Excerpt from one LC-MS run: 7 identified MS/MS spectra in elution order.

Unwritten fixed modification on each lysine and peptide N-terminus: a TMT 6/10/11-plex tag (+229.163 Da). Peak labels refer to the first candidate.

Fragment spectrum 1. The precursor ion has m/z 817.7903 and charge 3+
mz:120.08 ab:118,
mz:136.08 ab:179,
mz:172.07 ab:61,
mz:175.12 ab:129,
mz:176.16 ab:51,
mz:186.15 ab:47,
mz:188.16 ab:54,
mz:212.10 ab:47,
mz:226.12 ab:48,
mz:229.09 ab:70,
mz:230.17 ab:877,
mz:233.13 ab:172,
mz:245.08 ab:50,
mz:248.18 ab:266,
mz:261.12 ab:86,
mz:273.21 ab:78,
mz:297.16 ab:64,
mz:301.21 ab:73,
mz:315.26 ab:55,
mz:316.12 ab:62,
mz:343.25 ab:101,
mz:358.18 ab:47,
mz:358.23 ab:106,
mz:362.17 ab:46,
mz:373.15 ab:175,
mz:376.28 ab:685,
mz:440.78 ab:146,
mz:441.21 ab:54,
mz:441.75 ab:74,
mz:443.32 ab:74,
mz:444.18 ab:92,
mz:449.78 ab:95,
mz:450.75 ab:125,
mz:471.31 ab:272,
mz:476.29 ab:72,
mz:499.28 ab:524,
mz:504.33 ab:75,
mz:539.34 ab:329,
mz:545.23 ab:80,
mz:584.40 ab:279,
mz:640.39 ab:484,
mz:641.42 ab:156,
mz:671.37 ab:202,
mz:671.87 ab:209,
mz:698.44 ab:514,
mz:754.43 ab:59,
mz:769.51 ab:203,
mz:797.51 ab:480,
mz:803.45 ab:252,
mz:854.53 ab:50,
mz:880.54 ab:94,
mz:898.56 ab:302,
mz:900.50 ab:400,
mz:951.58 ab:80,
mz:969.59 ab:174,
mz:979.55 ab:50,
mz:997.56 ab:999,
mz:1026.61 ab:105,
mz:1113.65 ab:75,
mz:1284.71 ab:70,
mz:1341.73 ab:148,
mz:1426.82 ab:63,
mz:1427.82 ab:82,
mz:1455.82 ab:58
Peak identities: 376.28 y1 | 539.34 y2 | 640.39 y3 | 803.45 y4 | 900.50 y5 | 450.75 y5^2 | 997.56 y6 | 499.28 y6^2 | 301.21 b1 | 358.23 b2 | 471.31 b3 | 584.40 b4 | 641.42 b5 | 698.44 b6 | 797.51 b7 | 898.56 b8 | 969.59 b9 | 1026.61 b10 | 1113.65 b11 | 1284.71 b13 | 1341.73 b14 | 441.75 y5-H2O^2 | 979.55 y6-H2O | 880.54 b8-H2O | 951.58 b9-H2O | 273.21 a1 | 443.32 a3 | 769.51 a7 | 172.07 int. GN | 229.09 int. GNG | 233.13 int. PY-CO | 261.12 int. PY | 316.12 int. GSGN | 358.18 int. PPY | 362.17 int. PYT | 136.08 Imm-Y | 230.17 whole tag
Potential peptides: {"AGLLGGVTAGSGNGLPPYTYK": "near certain"}

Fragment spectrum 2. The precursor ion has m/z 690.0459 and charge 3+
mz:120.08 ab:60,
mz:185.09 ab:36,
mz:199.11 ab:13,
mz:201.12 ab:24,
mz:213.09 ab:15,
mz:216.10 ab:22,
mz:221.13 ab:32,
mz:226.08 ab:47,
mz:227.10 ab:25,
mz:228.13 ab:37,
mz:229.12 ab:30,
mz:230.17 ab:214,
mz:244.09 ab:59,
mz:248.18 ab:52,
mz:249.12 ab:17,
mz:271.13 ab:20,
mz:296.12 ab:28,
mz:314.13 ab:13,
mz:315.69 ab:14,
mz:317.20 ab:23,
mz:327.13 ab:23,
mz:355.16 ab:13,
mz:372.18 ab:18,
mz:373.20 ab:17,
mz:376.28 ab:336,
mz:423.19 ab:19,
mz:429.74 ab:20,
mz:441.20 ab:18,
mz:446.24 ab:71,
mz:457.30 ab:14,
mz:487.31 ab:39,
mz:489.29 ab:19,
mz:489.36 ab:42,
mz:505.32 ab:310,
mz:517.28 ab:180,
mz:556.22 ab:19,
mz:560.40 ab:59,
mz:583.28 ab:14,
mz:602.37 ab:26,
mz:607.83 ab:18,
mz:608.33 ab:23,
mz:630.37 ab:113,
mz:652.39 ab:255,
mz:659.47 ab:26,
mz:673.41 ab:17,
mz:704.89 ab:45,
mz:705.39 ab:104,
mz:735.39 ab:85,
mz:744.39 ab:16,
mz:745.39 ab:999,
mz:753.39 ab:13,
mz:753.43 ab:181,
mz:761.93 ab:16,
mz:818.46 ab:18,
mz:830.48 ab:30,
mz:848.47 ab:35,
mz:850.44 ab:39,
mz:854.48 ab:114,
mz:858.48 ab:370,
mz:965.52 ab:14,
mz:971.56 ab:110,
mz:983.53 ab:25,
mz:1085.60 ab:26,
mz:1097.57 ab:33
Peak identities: 376.28 y1 | 505.32 y2 | 652.39 y3 | 753.43 y4 | 854.48 y5 | 983.53 y6 | 1097.57 y7 | 317.20 b1 | 446.24 b2 | 517.28 b3 | 630.37 b4 | 745.39 b5 | 858.48 b6 | 971.56 b7 | 1085.60 b8 | 487.31 y2-H2O | 965.52 y6-H2O | 489.29 a3 | 602.37 a4 | 830.48 a6 | 201.12 int. ID-CO | 216.10 int. NE-CO | 221.13 int. TF-CO | 226.08 int. NE-H2O | 228.13 int. LN | 229.12 int. ID | 244.09 int. NE | 249.12 int. TF | 120.08 Imm-F | 230.17 whole tag
Potential peptides: {"SEAIDILNETTFEK": "near certain"}

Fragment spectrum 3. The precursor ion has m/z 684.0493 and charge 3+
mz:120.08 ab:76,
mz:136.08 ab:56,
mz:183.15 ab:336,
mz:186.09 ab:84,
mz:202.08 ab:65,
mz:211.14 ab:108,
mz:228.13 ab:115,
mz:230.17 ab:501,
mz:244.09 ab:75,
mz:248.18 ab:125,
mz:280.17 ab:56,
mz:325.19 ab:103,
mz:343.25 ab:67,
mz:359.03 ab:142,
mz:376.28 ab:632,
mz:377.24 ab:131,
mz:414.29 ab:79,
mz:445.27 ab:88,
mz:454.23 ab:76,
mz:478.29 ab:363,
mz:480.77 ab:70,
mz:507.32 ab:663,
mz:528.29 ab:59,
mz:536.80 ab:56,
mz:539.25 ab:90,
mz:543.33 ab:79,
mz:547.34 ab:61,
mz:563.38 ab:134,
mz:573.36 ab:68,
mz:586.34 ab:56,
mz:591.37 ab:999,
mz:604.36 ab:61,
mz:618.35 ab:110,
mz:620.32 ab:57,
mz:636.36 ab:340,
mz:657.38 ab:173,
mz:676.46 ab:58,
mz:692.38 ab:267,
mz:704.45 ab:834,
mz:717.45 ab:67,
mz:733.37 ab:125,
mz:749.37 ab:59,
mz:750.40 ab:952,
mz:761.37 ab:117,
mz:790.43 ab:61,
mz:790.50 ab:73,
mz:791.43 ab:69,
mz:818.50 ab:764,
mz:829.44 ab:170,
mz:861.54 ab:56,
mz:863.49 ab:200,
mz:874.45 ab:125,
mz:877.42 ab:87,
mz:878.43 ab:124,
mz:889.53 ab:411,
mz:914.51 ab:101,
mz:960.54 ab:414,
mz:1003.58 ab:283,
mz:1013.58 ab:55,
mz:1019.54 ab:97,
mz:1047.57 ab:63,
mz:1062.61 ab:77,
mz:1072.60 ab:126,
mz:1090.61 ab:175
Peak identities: 376.28 y1 | 507.32 y2 | 636.36 y3 | 750.40 y4 | 863.49 y5 | 960.54 y6 | 480.77 y6^2 | 1047.57 y7 | 377.24 b1 | 478.29 b2 | 591.37 b3 | 704.45 b4 | 818.50 b5 | 889.53 b6 | 1003.58 b7 | 1090.61 b8 | 618.35 y3-H2O | 733.37 y4-NH3 | 573.36 b3-H2O | 1072.60 b8-H2O | 563.38 a3 | 676.46 a4 | 790.50 a5 | 861.54 a6 | 1062.61 a8 | 183.15 int. PI-CO | 186.09 int. NA | 202.08 int. NS | 211.14 int. PI | 228.13 int. LN | 244.09 int. NE | 325.19 int. PIN | 454.23 int. PINE | 120.08 Imm-F | 230.17 whole tag
Potential peptides: {"FTLLNANSPINEMK": "near certain"}

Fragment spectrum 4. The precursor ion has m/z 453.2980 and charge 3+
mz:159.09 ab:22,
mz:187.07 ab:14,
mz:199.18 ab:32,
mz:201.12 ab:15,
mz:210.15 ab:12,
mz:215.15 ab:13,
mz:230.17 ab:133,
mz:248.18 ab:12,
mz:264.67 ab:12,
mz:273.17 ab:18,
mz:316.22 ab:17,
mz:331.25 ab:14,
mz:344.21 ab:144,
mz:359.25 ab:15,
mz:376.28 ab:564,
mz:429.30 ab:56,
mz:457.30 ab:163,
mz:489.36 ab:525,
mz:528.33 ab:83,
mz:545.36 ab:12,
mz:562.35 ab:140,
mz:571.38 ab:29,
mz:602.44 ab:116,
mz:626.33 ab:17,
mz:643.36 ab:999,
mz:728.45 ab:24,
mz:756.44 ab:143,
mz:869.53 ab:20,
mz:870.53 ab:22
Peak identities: 376.28 y1 | 489.36 y2 | 602.44 y3 | 344.21 b1 | 457.30 b2 | 528.33 b3 | 643.36 b4 | 756.44 b5 | 869.53 b6 | 359.25 y1-NH3 | 626.33 b4-NH3 | 316.22 a1 | 429.30 a2 | 728.45 a5 | 187.07 int. AD | 230.17 whole tag | 870.53 b6+i
Potential peptides: {"NIADILLK": "near certain"}

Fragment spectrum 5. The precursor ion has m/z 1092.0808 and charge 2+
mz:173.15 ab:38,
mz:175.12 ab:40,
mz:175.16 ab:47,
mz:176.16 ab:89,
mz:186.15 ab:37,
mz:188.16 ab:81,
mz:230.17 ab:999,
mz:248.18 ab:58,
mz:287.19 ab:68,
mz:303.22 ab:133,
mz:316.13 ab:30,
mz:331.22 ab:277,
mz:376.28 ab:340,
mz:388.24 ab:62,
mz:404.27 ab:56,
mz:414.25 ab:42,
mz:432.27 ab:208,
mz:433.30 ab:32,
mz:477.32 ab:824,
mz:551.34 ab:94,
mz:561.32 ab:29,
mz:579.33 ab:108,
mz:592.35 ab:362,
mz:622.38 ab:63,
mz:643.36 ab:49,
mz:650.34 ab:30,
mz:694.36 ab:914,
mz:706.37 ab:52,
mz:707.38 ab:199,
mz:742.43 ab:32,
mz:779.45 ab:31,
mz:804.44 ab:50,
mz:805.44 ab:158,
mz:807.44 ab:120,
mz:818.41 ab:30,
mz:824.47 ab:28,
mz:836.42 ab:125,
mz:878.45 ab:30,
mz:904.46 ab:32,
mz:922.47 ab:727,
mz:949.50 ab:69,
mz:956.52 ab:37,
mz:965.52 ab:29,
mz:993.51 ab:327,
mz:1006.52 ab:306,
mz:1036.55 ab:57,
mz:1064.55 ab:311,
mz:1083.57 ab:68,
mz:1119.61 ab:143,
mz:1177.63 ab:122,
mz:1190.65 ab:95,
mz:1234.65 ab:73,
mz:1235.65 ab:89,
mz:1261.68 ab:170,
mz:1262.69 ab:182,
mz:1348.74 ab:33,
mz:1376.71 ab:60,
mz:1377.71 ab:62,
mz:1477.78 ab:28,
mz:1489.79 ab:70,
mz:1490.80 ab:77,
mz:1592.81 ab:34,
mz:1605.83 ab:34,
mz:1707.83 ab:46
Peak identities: 376.28 y1 | 477.32 y2 | 592.35 y3 | 707.38 y4 | 836.42 y5 | 949.50 y6 | 1006.52 y7 | 1119.61 y8 | 1190.65 y9 | 1261.68 y10 | 1376.71 y11 | 1489.79 y12 | 331.22 b1 | 432.27 b2 | 579.33 b3 | 694.36 b4 | 807.44 b5 | 922.47 b6 | 993.51 b7 | 1064.55 b8 | 1177.63 b9 | 1234.65 b10 | 818.41 y5-H2O | 414.25 b2-H2O | 561.32 b3-H2O | 904.46 b6-H2O | 303.22 a1 | 404.27 a2 | 551.34 a3 | 779.45 a5 | 965.52 a7 | 1036.55 a8 | 1083.57 prec-NH3^2 | 230.17 whole tag | 1235.65 b10+i | 1262.69 y10+i | 1377.71 y11+i | 1490.80 y12+i
Potential peptides: {"TTFDLDAALGLEDDTK": "near certain"}

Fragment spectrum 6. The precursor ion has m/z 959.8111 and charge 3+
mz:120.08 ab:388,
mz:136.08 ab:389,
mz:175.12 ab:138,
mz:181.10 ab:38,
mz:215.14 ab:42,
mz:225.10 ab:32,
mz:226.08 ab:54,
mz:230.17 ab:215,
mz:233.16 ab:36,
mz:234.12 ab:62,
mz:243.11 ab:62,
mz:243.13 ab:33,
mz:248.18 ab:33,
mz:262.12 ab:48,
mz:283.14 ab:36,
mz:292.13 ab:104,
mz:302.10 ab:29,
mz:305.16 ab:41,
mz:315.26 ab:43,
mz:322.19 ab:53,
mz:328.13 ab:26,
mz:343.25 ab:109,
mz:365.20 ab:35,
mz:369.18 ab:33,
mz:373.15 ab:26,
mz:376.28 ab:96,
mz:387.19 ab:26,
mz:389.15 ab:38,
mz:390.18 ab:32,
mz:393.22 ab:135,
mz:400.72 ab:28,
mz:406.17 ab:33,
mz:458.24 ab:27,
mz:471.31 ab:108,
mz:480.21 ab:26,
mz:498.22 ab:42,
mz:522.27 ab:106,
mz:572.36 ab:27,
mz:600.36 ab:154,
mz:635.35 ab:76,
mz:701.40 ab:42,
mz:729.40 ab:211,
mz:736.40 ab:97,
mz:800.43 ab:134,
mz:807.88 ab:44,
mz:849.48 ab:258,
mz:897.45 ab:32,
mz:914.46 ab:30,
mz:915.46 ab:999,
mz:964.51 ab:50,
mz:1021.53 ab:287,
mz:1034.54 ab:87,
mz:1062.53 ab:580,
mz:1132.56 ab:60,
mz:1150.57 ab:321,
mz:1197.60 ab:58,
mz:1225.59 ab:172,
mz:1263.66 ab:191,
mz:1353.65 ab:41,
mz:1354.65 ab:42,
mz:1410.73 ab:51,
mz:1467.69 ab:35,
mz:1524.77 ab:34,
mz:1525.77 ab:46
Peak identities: 175.12 y1 | 322.19 y2 | 393.22 y3 | 522.27 y4 | 635.35 y5 | 736.40 y6 | 849.48 y7 | 964.51 y8 | 1021.53 y9 | 1150.57 y10 | 1263.66 y11 | 1410.73 y12 | 1524.77 y13 | 343.25 b1 | 471.31 b2 | 600.36 b3 | 729.40 b4 | 800.43 b5 | 915.46 b6 | 1062.53 b7 | 1225.59 b8 | 1353.65 b9 | 1467.69 b10 | 305.16 y2-NH3 | 1132.56 y10-H2O | 897.45 b6-H2O | 315.26 a1 | 572.36 a3 | 701.40 a4 | 1034.54 a7 | 1197.60 a8 | 215.14 int. LT | 234.12 int. NF-CO | 243.11 int. QN | 243.13 int. IE | 262.12 int. NF | 292.13 int. YQ | 302.10 int. EGD | 387.19 int. GDLT | 390.18 int. QNF | 406.17 int. YQN | 120.08 Imm-F | 136.08 Imm-Y | 230.17 whole tag | 1354.65 b9+i | 1525.77 y13+i
Potential peptides: {"LQEEADFYQNFIEGDLTIEAFR": "near certain"}

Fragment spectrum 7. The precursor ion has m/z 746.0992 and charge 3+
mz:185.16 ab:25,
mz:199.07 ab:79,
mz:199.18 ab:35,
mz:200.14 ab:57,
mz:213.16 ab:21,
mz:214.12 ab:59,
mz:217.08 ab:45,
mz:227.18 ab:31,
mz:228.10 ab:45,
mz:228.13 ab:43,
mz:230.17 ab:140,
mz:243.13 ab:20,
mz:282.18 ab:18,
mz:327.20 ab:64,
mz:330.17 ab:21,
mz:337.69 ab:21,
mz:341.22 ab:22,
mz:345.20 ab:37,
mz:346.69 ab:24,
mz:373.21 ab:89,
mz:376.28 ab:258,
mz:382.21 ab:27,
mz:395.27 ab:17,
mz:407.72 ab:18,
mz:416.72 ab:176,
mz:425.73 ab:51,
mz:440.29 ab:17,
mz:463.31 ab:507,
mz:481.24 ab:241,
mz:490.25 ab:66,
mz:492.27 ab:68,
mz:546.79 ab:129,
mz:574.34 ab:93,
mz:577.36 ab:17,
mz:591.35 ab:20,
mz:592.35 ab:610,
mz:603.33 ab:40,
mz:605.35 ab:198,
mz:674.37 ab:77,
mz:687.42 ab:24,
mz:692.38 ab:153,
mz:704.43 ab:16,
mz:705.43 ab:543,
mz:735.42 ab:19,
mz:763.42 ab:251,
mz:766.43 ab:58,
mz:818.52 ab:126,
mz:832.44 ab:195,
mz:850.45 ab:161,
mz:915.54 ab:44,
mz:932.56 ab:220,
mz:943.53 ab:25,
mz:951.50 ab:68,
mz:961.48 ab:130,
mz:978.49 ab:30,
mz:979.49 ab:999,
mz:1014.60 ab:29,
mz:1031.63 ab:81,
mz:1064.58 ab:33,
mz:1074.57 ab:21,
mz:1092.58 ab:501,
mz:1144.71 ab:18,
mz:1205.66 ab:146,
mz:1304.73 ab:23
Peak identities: 376.28 y1 | 463.31 y2 | 592.35 y3 | 705.43 y4 | 818.52 y5 | 932.56 y6 | 1031.63 y7 | 1144.71 y8 | 345.20 b1 | 492.27 b2 | 605.35 b3 | 692.38 b4 | 763.42 b5 | 850.45 b6 | 979.49 b7 | 1092.58 b8 | 1205.66 b9 | 1304.73 b10 | 574.34 y3-H2O | 687.42 y4-H2O | 915.54 y6-NH3 | 1014.60 y7-NH3 | 674.37 b4-H2O | 832.44 b6-H2O | 961.48 b7-H2O | 1074.57 b8-H2O | 577.36 a3 | 735.42 a5 | 951.50 a7 | 1064.58 a8 | 185.16 int. LV-CO | 199.07 int. SE-H2O | 199.18 int. LL-CO | 200.14 int. NL-CO | 213.16 int. LV | 214.12 int. VN | 217.08 int. SE | 227.18 int. LL | 228.13 int. NL | 243.13 int. EL | 327.20 int. LVN | 330.17 int. SEL | 341.22 int. NLL | 440.29 int. LLVN | 230.17 whole tag
Potential peptides: {"DFLSASELLVNLLESK": "near certain"}

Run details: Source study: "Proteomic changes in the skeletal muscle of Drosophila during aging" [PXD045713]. Sample origin: Drosophila melanogaster. Sample details: run type: fraction series; strain: w1118; material: thorax (skeletal muscle), male; mixed conditions: age 1 week and 8 weeks; fraction: 13. Cleavage enzyme: trypsin. Instrument used: Orbitrap Fusion. Fragmentation used: HCD.